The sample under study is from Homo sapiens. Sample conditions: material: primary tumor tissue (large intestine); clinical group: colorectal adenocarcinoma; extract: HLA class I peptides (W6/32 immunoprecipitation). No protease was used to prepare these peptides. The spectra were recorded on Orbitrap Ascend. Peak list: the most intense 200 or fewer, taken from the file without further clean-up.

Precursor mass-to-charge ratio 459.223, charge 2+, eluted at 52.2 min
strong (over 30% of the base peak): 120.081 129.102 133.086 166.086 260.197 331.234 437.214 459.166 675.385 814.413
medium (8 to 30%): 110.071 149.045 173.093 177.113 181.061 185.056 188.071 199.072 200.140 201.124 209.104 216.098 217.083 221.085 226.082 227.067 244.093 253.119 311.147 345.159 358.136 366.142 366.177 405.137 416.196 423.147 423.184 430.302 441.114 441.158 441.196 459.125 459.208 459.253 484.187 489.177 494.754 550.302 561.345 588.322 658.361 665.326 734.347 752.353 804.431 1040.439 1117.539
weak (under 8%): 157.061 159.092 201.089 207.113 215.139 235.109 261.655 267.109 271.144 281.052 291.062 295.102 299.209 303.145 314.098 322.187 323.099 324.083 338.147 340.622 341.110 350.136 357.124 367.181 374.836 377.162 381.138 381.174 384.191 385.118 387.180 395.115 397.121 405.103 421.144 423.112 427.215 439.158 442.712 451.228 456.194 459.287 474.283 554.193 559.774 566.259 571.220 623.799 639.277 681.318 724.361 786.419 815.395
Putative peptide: VEHAIDSF
Confidence: confident
Mods: none; Molecular formula: C41H60N10O14; Source protein: U4/U6.U5 tri-snRNP-associated protein 1 (SART1, O43290); Protein positions: 259-266; Order not fixed by the main ion series: V1-H3
Explained peaks: [(166.086, "y1 +F"), (253.119, "y2 +S"), (366.177, "b3 +VEH"), (437.214, "b4 +A"), (550.302, "b5 +I"), (665.326, "b6 +D"), (752.353, "b7 +S"), (235.109, "y2-H2O"), (350.136, "y3-H2O"), (734.347, "b7-H2O"), (201.124, "a2"), (724.361, "a7"), (322.187, "int HAI"), (338.147, "int EHA"), (451.228, "int EHAI"), (110.071, "imm H"), (120.081, "imm F"), (367.181, "b3 isotope")]
Probably mixed in: NENMVAKL [z=2] - b2 244.093, y2 260.197, y3 331.234, b3 358.136, y4 430.302, b4 489.177, y5 561.345, y6 675.385, y7 804.431